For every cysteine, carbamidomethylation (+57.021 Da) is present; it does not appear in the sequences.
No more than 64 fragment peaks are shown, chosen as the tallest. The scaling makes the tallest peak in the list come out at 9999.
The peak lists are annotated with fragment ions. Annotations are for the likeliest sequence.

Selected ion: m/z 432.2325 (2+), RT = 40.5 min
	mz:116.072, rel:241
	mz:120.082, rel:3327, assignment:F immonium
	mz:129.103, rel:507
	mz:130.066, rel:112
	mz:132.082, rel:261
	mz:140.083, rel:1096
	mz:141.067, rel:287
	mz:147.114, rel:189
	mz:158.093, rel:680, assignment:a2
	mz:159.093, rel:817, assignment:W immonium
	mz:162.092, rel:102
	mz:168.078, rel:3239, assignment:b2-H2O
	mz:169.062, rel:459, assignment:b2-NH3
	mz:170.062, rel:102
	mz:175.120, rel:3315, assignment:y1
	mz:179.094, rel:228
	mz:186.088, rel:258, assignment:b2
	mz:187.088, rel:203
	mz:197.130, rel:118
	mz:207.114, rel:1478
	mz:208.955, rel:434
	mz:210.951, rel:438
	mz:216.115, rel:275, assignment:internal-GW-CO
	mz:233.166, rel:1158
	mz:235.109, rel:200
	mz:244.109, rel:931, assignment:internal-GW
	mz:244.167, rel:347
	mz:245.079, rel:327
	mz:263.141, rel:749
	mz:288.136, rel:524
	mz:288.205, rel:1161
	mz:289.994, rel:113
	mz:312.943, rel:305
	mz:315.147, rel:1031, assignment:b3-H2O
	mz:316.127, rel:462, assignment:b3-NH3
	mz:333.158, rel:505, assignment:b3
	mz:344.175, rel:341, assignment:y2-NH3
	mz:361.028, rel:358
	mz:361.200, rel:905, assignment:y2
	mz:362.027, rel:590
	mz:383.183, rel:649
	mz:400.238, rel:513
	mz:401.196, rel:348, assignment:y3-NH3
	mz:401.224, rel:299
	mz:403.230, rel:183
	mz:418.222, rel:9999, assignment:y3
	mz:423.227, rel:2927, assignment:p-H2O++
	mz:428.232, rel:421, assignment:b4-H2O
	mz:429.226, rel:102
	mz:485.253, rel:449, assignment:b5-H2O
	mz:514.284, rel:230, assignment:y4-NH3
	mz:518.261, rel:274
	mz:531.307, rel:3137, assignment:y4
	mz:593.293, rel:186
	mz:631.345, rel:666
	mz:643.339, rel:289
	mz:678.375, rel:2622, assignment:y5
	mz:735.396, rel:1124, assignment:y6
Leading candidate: QGFIGWR 0.99
Elemental formula: C41H58N12O9
Theoretical neutral mass: 862.4450 Da
Error: +6.3 ppm
Intensity explained: 72%
Source protein: Ciliary microtubule inner protein 1 (CIMIP1, Q9H1P6)
Location: 96-102
Species: Homo sapiens
Order not shown by the fragments: none

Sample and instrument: The sample analysed here came from Homo sapiens. Fragmentation method: HCD.